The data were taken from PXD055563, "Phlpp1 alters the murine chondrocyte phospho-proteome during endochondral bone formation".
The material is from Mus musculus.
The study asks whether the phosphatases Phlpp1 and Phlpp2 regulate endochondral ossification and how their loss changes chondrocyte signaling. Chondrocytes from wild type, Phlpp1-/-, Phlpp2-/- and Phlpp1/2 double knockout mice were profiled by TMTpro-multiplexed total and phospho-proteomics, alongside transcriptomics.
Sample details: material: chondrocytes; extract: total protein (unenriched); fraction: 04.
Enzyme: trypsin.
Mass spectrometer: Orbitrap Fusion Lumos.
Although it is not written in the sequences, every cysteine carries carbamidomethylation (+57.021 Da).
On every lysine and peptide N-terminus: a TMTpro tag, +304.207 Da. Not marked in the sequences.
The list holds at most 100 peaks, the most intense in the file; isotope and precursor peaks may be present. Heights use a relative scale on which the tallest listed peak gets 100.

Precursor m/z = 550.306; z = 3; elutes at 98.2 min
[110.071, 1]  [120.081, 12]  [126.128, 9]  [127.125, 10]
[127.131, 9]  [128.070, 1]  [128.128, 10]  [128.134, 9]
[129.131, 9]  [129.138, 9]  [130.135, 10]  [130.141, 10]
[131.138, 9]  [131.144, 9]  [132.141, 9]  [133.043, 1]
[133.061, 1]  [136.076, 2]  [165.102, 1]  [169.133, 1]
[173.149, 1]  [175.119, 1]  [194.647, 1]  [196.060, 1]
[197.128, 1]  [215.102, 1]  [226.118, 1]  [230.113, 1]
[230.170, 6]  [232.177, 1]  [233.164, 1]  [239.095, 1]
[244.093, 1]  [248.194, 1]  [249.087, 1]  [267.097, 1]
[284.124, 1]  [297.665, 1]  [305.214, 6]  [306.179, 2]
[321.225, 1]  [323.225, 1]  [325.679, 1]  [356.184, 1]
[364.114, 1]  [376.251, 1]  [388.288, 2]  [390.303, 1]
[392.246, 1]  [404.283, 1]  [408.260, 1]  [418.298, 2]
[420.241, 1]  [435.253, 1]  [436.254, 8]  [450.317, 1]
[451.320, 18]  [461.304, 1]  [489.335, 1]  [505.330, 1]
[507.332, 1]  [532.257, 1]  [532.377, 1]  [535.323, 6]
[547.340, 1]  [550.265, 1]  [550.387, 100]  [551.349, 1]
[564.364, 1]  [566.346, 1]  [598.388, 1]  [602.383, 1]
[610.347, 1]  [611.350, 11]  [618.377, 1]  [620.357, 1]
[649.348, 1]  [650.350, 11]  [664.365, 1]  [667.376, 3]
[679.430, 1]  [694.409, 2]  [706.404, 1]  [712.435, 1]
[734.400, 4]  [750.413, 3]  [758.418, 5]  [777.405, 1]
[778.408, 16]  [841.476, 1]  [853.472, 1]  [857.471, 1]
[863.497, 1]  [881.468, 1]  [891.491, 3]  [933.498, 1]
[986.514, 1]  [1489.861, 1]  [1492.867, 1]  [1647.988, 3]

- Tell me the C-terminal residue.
  Residue: lysine (K).

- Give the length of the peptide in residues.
  8 residues in total.

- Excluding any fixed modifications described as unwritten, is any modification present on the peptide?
  No modifications to list.

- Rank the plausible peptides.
  MVDQLFCK (0.99)

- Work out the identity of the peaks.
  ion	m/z
y1 +K	451.32
y2 +C	611.35
y2^2	306.18
y3 +F	758.42
b1 +M	436.25
b2 +V	535.32
b3 +D	650.35
b4 +Q	778.41
b5 +L	891.49
y2-NH3^2	297.67
a1	408.26
a2	507.33
a4	750.41
a5	863.50
int. VD	215.10
int. DQ	244.09
imm(F)	120.08
imm(C(cam))	133.04
whole tag	305.21
reporter	126.13
reporter	127.13
reporter	127.13
reporter	128.13
reporter	128.13
reporter	129.13
reporter	129.14
reporter	130.14
reporter	130.14
reporter	131.14
reporter	131.14
reporter	132.14

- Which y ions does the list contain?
  y1, y2 and y3.